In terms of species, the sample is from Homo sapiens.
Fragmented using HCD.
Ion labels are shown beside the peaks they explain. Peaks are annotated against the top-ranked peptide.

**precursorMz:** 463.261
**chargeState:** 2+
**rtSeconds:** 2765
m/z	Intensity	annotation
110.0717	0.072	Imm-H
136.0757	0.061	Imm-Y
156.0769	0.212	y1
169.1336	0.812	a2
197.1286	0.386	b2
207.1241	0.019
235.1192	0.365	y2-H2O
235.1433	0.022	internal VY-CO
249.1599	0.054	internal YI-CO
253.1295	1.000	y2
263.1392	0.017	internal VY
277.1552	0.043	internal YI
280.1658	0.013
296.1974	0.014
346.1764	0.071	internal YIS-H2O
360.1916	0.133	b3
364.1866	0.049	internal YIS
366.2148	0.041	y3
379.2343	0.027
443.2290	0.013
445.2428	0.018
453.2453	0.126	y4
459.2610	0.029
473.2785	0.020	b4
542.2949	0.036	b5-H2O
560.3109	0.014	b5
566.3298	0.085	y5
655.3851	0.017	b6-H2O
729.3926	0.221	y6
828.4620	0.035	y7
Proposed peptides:
1) PVYISLPH - very strong
Monoisotopic mass: 924.5069 Da; Share of listed intensity explained: 97%; Bonds covered: 7 of 7; Protein: Platelet glycoprotein 4 (CD36, P16671); Protein's organism: Homo sapiens; Measured neutral mass: 924.507 Da